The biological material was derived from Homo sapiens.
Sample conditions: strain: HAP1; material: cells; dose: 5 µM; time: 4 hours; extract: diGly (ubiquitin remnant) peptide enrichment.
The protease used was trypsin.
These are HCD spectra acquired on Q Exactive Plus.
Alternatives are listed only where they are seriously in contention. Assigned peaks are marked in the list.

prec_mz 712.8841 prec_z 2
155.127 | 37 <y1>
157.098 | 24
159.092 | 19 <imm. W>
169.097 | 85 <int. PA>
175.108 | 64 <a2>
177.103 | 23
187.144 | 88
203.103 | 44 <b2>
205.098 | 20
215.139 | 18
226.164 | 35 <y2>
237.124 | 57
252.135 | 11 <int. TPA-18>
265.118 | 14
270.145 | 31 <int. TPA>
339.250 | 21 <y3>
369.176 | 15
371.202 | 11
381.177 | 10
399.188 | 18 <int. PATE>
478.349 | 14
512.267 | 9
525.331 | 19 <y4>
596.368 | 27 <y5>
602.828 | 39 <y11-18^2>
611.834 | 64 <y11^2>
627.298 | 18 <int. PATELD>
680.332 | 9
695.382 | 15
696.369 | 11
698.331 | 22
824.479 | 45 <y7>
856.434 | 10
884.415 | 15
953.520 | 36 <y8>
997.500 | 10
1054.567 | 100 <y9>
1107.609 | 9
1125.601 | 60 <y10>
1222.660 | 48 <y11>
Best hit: TTPATELDAWLAK(+8) (prob. 99%)
Molecular formula: C58[13C]6H101N13[15N]2O21
Calculated mass: 1423.7438 Da
Mass error: +6.9 ppm
Bond coverage: 10 of 12
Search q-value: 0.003
Protein match: UPF0696 protein C11orf68 (C11orf68, Q9H3H3)
Position in protein: 85-97
Order not shown by the fragments: L7-D8